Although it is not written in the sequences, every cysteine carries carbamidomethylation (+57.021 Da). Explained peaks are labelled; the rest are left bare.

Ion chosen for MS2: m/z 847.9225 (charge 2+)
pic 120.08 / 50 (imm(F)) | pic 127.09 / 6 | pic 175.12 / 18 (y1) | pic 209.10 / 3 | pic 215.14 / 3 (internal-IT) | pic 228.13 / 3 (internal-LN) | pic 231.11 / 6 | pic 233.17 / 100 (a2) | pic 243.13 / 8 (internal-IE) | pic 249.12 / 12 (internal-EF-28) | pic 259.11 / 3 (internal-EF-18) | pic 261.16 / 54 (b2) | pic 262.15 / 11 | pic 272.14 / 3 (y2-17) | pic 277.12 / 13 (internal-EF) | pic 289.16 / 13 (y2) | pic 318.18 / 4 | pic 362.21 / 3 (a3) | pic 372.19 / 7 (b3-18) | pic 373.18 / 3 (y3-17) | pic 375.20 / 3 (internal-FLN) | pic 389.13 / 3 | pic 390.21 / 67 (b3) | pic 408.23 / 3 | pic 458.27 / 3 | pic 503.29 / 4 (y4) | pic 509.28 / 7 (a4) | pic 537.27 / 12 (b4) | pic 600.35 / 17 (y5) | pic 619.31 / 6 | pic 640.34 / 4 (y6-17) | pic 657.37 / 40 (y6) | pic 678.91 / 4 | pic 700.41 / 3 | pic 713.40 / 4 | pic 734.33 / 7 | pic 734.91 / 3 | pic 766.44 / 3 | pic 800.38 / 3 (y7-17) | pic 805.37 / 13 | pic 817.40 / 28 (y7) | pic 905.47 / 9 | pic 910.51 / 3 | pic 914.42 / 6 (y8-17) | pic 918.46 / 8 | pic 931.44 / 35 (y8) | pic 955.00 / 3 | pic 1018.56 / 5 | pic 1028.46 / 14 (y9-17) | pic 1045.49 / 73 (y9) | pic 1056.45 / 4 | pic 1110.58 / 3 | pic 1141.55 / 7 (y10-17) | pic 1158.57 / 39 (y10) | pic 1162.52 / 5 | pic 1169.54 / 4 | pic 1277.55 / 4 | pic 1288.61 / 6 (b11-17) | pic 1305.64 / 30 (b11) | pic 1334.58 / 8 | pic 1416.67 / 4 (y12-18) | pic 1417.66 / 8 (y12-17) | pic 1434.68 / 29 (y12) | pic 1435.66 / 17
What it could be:
1. FIEFLNNCGPITNR | firm
PTMs: only the fixed ones
Elemental formula: C75H115N21O22S
Calculated monoisotopic mass: 1693.8246 Da
Precursor mass error: +3.4 ppm
Bonds covered: 12 of 13
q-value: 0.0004
Observed mass: 1693.830 Da
Order not shown by the fragments: F1-I2
Probably mixed in: IFTGDDELADELDSR (2+), giving y2 262.15, y5 619.31, y6 734.33, y7 805.37, y8 918.46, y10 1162.52, y11 1277.55, y12 1334.58

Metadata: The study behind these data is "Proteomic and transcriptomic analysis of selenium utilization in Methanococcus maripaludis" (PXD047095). Material from Methanococcus maripaludis was analysed. Sample conditions: strain: JJ (DSM 2067); genome: CP026606; material: cells; medium: McSe medium. The proteins were cleaved with trypsin. Instrument used: Q Exactive. Fragmentation used: HCD.